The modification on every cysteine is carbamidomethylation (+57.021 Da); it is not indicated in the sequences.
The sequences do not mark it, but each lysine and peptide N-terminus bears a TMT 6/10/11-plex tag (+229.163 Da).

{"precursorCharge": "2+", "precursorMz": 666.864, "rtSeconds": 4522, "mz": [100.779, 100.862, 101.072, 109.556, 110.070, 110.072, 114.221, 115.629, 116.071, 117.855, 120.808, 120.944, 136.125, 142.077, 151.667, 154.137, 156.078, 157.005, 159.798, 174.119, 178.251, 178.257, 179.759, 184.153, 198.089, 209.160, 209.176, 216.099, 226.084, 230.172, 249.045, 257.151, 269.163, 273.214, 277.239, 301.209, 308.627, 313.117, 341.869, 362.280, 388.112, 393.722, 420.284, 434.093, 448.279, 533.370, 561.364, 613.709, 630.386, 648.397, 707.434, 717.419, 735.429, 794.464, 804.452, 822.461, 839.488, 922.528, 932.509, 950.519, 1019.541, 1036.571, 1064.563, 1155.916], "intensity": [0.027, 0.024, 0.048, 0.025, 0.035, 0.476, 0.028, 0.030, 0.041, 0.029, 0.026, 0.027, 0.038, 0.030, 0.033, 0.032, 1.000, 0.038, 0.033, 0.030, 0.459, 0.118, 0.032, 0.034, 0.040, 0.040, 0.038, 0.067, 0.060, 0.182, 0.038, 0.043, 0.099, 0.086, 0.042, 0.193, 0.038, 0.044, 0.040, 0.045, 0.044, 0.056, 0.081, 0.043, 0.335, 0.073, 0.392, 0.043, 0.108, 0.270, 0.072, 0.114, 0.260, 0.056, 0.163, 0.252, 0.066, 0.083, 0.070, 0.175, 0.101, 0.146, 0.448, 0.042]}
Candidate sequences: {"AFLSSSQNIH": 0.99}
Modifications: only the fixed ones; Formula: C56[13C]4H94N15[15N]O18; Calculated monoisotopic mass: 1331.7037 Da; Backbone bonds with an ion: 9 of 9; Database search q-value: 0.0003; Precursor neutral mass: 1331.713 Da; Cleavage: one end was not made by the enzyme
Marked peaks: 101.072 (Q immonium) | 110.072 (H immonium) | 156.078 (y1) | 198.089 (int(SQ-H2O)) | 216.099 (int(SQ)) | 230.172 (tag ion) | 269.163 (y2) | 273.214 (a1) | 301.209 (b1) | 420.284 (a2) | 448.279 (b2) | 533.370 (a3) | 561.364 (b3) | 630.386 (b4-H2O) | 648.397 (b4) | 707.434 (a5) | 717.419 (b5-H2O) | 735.429 (b5) | 794.464 (a6) | 804.452 (b6-H2O) | 822.461 (b6) | 922.528 (a7) | 932.509 (b7-H2O) | 950.519 (b7) | 1036.571 (a8) | 1064.563 (b8)

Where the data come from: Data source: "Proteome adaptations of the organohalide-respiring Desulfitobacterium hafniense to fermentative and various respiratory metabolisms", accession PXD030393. Biological source: Desulfitobacterium hafniense DCB-2. Desulfitobacterium hafniense strain DCB-2 was grown in six conditions (pyruvate fermentation and five respiratory combinations of electron donors: pyruvate, lactate, H2; and acceptors: fumarate, the organohalide 3-chloro-4-hydroxyphenylacetate) to identify proteins linked to each energy metabolism. Triplicate cultures (18 samples) were split over two TMT10plex sets with a pooled bridge channel, each set fractionated into 12 OFF-Gel fractions. Sample details: strain: DCB-2; material: cells; extract: OFF-Gel peptide fraction; fraction: 10. The protease used was trypsin. Tandem mass spectra were obtained on Orbitrap Fusion Lumos by means of HCD fragmentation.